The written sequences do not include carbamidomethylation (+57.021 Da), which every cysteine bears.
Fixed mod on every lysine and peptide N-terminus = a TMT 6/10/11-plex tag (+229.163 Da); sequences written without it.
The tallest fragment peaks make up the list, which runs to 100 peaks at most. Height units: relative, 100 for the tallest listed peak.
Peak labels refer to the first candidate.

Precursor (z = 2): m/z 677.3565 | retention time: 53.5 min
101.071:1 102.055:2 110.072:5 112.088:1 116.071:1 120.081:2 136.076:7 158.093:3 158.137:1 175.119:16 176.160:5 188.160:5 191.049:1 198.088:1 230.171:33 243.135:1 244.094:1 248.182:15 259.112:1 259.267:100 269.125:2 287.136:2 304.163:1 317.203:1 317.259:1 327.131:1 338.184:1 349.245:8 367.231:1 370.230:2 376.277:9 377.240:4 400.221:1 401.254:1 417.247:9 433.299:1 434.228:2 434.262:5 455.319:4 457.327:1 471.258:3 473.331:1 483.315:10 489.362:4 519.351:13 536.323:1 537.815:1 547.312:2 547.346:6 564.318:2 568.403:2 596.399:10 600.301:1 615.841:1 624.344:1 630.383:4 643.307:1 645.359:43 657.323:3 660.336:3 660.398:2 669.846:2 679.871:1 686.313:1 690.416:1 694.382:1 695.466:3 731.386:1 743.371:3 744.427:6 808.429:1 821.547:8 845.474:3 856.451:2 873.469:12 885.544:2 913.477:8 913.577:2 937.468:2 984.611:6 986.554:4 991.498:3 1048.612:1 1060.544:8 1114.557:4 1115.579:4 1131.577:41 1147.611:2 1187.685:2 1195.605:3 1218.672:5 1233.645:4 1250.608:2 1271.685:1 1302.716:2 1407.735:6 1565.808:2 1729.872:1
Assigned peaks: 102.06: immonium E, 112.09: immonium R-17, 120.08: immonium F, 158.09: y_1-17, 175.12: y_1, 230.17: intact tag, 287.14: y_2-17, 304.16: y_2, 349.25: a_1, 377.24: b_1, 400.22: y_3-17, 417.25: y_3, 434.26: b_2, 519.35: a_3, 547.35: b_3, 630.38: b_4-64, 643.31: y_5-17, 645.36: prec-64(2+), 660.34: y_5, 694.38: b_4, 743.37: y_6-64, 744.43: b_5-64, 808.43: b_5, 856.45: y_7-64, 873.47: b_6-64, 913.48: y_8-64, 937.47: b_6, 986.55: b_7-64
Possible identities:
* FGIM[Oxidation]NELER (90%)
Modifications: oxidation on M4; Molecular formula: C56[13C]4H97N14[15N]O18S; Monoisotopic mass: 1352.6961 Da; Error: +1.7 ppm; Neutral mass: 1352.698 Da; Stretches of unproven order: none

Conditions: Derived from Bacillus subtilis PY79. Experimental condition: strain: PY79; material: mature spores; extract: high pH reversed-phase peptide fraction; fraction: 4. Peptides were generated by digestion with trypsin. Analysis was carried out on Orbitrap Fusion.